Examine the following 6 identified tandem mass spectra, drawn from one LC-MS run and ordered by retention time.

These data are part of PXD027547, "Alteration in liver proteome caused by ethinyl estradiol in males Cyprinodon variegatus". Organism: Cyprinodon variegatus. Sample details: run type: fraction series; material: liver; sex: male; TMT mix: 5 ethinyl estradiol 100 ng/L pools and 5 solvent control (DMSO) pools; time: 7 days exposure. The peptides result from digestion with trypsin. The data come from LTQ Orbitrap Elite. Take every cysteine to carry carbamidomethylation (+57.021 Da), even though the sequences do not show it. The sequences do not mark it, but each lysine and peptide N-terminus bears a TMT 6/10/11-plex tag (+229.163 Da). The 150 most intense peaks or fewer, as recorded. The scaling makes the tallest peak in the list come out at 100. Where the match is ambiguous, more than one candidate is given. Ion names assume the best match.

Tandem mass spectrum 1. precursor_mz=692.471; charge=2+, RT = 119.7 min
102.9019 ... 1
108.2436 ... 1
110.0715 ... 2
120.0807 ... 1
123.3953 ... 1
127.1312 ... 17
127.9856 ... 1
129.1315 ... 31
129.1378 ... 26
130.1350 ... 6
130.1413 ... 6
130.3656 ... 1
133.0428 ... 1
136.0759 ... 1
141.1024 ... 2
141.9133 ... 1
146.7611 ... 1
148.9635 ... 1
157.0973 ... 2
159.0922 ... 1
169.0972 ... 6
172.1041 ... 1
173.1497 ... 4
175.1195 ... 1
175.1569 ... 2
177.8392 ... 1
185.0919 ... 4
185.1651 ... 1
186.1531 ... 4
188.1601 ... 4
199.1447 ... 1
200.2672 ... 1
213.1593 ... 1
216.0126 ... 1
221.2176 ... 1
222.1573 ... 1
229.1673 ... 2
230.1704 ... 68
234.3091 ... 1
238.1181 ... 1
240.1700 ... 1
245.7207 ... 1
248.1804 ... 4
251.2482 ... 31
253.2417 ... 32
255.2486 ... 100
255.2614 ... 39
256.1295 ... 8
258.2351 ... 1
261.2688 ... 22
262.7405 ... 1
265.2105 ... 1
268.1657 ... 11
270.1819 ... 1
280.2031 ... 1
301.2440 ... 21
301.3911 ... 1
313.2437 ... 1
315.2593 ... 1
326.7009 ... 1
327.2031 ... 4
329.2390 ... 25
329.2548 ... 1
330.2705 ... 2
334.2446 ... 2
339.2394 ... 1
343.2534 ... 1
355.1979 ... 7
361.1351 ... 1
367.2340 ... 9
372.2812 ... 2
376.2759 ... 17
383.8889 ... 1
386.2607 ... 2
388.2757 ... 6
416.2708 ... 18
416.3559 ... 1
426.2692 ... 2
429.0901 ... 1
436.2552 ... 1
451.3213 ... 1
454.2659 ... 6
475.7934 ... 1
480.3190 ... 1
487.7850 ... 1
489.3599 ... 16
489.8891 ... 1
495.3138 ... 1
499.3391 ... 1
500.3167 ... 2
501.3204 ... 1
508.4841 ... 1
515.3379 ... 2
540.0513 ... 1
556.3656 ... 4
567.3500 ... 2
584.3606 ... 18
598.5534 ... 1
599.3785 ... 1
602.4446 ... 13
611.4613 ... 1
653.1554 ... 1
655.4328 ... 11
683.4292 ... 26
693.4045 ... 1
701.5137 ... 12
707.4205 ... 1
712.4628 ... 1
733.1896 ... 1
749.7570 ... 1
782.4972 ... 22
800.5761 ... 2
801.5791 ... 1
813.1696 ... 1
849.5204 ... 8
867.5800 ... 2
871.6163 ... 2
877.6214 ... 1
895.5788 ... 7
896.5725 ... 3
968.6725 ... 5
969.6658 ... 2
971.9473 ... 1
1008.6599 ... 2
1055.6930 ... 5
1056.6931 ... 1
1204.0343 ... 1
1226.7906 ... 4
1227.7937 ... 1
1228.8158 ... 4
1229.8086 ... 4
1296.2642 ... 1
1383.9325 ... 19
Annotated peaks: 127.13 -> tag reporter, 129.13 -> tag reporter, 129.14 -> tag reporter, 130.14 -> tag reporter, 130.14 -> tag reporter, 230.17 -> whole tag, 238.12 -> int(SPA-H2O), 256.13 -> int(SPA), 268.17 -> int(PAV), 270.18 -> int(AVV), 301.24 -> a1, 329.24 -> b1, 355.20 -> int(SPAV), 367.23 -> int(PAVV), 376.28 -> y1, 388.28 -> a2, 416.27 -> b2, 480.32 -> int(PAVVI), 489.36 -> y2, 495.31 -> b3-H2O, 556.37 -> a4, 584.36 -> b4, 602.44 -> y3, 655.43 -> a5, 683.43 -> b5, 701.51 -> y4, 782.50 -> b6, 800.58 -> y5, 801.58 -> y5 13C, 871.62 -> y6, 895.58 -> b7, 968.67 -> y7, 1008.66 -> b8, 1055.69 -> y8, 1056.69 -> y8 13C, 1383.93 -> p
Best hit: VSPAVVIIK
Assignment confidence: very high
Molecular formula: C60[13C]8H120N12[15N]2O15
Explained intensity: 55%

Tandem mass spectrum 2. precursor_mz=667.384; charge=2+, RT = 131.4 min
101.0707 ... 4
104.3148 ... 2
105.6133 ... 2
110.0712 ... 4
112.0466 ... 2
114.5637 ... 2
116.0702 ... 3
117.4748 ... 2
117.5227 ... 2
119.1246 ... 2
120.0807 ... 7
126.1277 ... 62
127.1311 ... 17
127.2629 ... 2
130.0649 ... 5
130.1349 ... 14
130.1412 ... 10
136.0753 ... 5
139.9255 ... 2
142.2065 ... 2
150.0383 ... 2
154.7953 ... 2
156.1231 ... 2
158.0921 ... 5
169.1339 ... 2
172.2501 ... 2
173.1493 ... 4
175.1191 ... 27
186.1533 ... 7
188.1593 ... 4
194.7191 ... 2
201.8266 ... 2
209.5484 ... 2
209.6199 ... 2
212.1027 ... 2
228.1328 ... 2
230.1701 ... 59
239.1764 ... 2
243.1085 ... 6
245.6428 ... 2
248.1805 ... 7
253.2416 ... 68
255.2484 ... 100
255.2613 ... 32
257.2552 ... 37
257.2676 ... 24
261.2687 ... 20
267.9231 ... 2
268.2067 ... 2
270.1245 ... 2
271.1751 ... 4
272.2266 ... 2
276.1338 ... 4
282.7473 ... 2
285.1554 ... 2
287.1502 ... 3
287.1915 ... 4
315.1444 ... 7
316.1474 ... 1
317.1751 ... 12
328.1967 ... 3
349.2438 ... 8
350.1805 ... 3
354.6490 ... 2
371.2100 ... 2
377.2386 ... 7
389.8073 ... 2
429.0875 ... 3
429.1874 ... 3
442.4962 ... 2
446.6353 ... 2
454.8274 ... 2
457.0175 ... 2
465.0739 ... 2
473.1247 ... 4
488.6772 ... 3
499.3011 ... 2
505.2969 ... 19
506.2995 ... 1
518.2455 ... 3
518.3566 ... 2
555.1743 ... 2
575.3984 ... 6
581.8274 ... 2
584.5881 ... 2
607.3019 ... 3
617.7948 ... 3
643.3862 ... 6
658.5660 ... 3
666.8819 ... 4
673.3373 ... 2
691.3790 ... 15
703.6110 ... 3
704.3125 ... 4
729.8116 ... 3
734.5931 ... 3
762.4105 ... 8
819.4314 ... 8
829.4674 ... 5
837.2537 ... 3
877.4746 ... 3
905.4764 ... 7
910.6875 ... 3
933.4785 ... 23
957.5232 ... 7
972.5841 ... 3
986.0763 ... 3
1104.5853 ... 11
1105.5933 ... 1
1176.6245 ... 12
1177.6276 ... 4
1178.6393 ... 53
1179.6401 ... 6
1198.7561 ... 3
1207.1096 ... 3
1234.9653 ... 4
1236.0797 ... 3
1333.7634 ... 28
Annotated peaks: 101.07 -> Imm-Q, 120.08 -> Imm-F, 126.13 -> tag reporter, 127.13 -> tag reporter, 130.13 -> tag reporter, 130.14 -> tag reporter, 158.09 -> y1-NH3, 175.12 -> y1, 230.17 -> whole tag, 271.18 -> y2-NH3, 349.24 -> a1, 377.24 -> b1, 505.30 -> b2, 506.30 -> b2 13C, 643.39 -> y6, 691.38 -> b3, 762.41 -> b4, 819.43 -> b5, 829.47 -> y7, 905.48 -> a6, 933.48 -> b6, 957.52 -> y8, 1333.76 -> p
Best hit: FQWAGNIIR
Assignment confidence: very high
Molecular formula: C60[13C]4H97N16[15N]O14
Explained intensity: 36%

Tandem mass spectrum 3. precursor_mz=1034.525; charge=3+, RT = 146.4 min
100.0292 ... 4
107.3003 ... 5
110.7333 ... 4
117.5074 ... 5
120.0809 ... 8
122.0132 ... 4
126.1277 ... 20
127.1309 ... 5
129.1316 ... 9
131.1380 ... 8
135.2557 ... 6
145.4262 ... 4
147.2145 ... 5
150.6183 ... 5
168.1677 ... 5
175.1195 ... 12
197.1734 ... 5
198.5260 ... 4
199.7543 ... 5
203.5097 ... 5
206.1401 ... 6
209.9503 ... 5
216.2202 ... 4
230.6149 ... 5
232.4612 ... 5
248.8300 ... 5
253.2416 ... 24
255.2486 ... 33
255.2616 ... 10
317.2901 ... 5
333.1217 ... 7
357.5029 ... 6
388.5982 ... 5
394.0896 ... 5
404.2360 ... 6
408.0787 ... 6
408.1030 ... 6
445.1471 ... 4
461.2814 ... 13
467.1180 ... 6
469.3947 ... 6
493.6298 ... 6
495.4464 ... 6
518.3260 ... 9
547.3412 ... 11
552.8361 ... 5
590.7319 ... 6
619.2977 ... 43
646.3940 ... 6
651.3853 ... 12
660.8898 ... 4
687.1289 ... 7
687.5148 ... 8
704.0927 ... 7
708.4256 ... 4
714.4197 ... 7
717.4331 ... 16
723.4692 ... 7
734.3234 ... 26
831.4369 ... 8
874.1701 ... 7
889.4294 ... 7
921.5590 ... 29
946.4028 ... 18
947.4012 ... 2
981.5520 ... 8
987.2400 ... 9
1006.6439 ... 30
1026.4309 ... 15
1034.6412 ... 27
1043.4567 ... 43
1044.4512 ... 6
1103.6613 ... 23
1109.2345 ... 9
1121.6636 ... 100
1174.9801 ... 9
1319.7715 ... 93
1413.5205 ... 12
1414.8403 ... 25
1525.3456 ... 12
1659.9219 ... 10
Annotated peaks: 120.08 -> Imm-F, 126.13 -> tag reporter, 127.13 -> tag reporter, 129.13 -> tag reporter, 131.14 -> tag reporter, 175.12 -> y1, 333.12 -> int(CAT), 461.28 -> b4^2+, 619.30 -> y5, 651.39 -> b8-H2O^2+, 734.32 -> y6, 921.56 -> b4, 946.40 -> y8, 947.40 -> y8 13C, 1026.43 -> y9-NH3, 1043.46 -> y9, 1044.45 -> y9 13C, 1103.66 -> b6-H2O, 1121.66 -> b6, 1319.77 -> b8, 1414.84 -> b9-H2O
Best hit: GKYNLSPTIFFCATPPDDGNLCR
Assignment confidence: high
Molecular formula: C132[13C]8H215N33[15N]2O40S2
Explained intensity: 52%

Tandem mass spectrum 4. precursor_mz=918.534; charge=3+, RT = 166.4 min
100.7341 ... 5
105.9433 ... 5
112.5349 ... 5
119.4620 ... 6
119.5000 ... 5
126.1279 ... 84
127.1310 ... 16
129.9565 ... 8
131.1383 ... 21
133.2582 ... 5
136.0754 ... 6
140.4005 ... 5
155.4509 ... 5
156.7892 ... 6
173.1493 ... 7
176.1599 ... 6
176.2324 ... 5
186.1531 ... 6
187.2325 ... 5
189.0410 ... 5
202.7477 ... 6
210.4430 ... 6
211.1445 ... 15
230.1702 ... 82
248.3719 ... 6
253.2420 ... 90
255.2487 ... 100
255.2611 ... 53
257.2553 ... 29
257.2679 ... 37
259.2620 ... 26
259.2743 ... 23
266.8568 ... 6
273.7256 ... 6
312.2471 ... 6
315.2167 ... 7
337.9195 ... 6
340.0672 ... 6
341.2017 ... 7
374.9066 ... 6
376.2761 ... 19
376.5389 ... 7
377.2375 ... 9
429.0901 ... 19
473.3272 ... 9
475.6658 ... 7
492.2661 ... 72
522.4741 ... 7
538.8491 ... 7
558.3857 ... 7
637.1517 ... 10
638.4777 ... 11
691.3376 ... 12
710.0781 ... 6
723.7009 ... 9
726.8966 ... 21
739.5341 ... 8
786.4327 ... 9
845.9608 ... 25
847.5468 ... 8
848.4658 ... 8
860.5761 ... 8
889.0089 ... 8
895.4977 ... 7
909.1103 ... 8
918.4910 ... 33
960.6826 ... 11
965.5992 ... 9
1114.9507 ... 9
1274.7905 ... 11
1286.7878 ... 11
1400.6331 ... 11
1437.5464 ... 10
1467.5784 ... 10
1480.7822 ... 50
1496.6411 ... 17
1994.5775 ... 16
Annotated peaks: 126.13 -> tag reporter, 127.13 -> tag reporter, 131.14 -> tag reporter, 230.17 -> whole tag, 376.28 -> y1, 377.24 -> b1, 492.27 -> b2, 558.39 -> y3-H2O, 845.96 -> b11^2+, 895.50 -> b12^2+, 1480.78 -> b9
Best hit: FDPFSNEGKPLVIQFTVK
Assignment confidence: high
Molecular formula: C122[13C]12H208N25[15N]3O33
Explained intensity: 31%

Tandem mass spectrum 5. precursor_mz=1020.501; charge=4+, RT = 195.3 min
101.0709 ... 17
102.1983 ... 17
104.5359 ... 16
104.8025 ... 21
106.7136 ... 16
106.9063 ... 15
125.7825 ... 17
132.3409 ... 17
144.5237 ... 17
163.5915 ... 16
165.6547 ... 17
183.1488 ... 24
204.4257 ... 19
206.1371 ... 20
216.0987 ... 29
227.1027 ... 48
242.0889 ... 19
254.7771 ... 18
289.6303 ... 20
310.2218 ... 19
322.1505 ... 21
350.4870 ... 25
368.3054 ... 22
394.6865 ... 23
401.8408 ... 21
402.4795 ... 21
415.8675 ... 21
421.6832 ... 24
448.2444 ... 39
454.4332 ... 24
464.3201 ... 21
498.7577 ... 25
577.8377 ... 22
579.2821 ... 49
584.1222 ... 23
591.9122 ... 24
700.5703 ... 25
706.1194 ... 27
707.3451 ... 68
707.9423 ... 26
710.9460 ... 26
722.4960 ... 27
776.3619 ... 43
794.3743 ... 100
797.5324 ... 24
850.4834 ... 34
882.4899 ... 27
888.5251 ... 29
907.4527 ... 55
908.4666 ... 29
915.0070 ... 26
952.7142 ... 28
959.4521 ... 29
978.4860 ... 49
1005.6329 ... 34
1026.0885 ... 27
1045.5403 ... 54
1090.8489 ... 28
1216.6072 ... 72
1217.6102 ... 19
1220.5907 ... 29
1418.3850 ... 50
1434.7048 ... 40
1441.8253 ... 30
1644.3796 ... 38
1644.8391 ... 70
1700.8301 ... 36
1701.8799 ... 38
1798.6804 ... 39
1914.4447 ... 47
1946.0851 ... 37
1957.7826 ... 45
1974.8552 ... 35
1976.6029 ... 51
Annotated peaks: 101.07 -> Imm-Q, 448.24 -> b2, 579.28 -> b3, 707.35 -> b4, 776.36 -> b5-H2O, 794.37 -> b5, 907.45 -> b6, 978.49 -> b7, 1045.54 -> y8, 1216.61 -> y10, 1217.61 -> y10 13C, 1220.59 -> b9, 1434.70 -> y12, 1644.84 -> y14, 1700.83 -> b14-NH3
Best hit: SMMQSLAQNPELASQVMMNNPLFAGNPQLQEQFR
Assignment confidence: high
Molecular formula: C172[13C]4H281N48[15N]O54S4
Explained intensity: 32%

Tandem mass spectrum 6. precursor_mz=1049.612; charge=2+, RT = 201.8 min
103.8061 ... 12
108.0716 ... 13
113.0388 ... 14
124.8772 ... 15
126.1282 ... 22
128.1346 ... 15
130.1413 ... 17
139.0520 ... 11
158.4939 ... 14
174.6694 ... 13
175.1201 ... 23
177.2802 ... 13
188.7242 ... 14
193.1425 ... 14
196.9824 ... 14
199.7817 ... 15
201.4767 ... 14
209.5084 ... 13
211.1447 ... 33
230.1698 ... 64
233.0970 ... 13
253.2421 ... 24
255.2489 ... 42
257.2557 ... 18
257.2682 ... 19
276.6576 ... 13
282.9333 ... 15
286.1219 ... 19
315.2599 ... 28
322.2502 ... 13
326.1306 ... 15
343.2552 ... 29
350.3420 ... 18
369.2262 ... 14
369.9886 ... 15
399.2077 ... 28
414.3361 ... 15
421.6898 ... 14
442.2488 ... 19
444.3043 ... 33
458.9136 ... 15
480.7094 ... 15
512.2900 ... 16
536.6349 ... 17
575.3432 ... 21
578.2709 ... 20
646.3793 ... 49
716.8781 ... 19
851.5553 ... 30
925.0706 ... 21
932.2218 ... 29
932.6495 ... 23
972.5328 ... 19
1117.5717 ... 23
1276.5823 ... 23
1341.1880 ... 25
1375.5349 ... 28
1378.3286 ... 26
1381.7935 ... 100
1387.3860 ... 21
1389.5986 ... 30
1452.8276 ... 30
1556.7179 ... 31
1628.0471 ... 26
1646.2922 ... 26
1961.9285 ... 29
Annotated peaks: 126.13 -> tag reporter, 128.13 -> tag reporter, 130.14 -> tag reporter, 175.12 -> y1, 230.17 -> whole tag, 286.12 -> int(PGM), 315.26 -> a1, 343.26 -> b1, 399.21 -> int(PGMI), 444.30 -> b2, 512.29 -> int(PGMII), 575.34 -> b3, 646.38 -> b4, 1381.79 -> y12, 1452.83 -> y13
Best hit: ITMAAPGMIILPIIMQR
Assignment confidence: high
Molecular formula: C92[13C]4H169N22[15N]O22S3
Explained intensity: 33%